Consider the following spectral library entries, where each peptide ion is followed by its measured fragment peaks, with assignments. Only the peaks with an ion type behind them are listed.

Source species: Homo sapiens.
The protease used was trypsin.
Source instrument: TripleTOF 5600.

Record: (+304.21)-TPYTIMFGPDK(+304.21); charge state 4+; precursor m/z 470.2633
[
104.055	14.5 [imm. M]
136.078	23.7 [imm. Y]
270.111	9.5 [internal-GPD]
305.214	30.4 [cleaved tag]
360.712	7.9 [y4 2+]
406.260	50.7 [b1]
451.318	100.0 [y1]
566.346	51.3 [y2]
663.396	26.4 [y3]
749.409	19.3 [b4-H2O]
767.429	8.1 [b4]
862.495	6.1 [b5-H2O]
]
Posterior probability: 0.99

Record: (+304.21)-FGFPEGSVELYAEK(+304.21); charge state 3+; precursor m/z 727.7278
[
136.077	50.0 [imm. Y]
207.114	8.3 [internal-YA-CO]
215.138	11.9 [internal-EL-CO]
229.117	10.1 [internal-VE]
235.109	6.4 [internal-YA]
243.135	4.3 [internal-EL]
284.125	12.8 [internal-PEG]
305.212	12.3 [cleaved tag]
424.280	7.8 [a1]
451.315	42.7 [y1]
509.303	34.8 [b2]
562.349	11.7 [y2-H2O]
580.361	40.1 [y2]
628.376	23.0 [a3]
651.393	60.5 [y3]
656.377	100.0 [b3]
753.415	4.6 [b4]
814.461	34.3 [y4]
882.457	8.7 [b5]
927.542	9.2 [y5]
939.496	7.5 [b6]
1008.507	37.5 [b7-H2O]
1026.522	32.7 [b7]
1056.581	5.9 [y6]
1107.574	11.0 [b8-H2O]
1125.581	10.9 [b8]
1254.647	27.1 [b9]
]
Posterior probability: 0.99